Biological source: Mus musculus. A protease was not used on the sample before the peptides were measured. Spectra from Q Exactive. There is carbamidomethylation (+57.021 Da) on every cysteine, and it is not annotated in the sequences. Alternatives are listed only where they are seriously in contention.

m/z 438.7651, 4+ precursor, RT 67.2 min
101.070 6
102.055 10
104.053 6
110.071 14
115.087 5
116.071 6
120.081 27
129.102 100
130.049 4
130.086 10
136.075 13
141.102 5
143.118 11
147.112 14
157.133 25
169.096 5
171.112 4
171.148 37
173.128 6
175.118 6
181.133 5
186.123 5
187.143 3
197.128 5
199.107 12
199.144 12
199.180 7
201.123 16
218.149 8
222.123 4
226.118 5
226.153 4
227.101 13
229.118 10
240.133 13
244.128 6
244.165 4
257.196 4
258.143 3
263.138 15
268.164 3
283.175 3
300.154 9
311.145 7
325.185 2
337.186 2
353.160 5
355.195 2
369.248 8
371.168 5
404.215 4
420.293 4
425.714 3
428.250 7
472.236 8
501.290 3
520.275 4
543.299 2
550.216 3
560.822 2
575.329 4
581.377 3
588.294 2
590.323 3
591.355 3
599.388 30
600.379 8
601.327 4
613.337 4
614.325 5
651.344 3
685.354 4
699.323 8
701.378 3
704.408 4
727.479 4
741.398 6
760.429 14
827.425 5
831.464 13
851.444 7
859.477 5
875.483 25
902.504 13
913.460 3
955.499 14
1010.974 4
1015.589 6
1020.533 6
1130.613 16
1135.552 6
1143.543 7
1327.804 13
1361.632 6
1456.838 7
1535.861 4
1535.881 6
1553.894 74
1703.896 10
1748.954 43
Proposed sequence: VVPEKGTADKKPAVGKK
Confidence in the match: strong, 90%
Competing matches: -
Modifications: none
Theoretical neutral mass: 1751.0305 Da
Share of listed intensity explained: 35%
Organism: Mus musculus
Order not shown by the fragments: K5-K10, P12-K16
Annotated peaks: 129.102 is y1-H2O+, 1553.894 is y15+, 171.148 is a2+, 599.388 is y6+, 147.112 is y1+, 1327.804 is y13+, 199.144 is b2+, 102.055 is E immonium, 130.086 is y1-NH3+, 1456.838 is y14+, 1535.881 is y15-H2O+, 181.133 is b2-H2O+, 257.196 is y2-H2O+, 727.479 is y7+, 591.355 is y12-H2O++, 268.164 is b5-H2O++, 337.186 is int. PEK-H2O, 355.195 is int. PEK, 325.185 is int. PAVG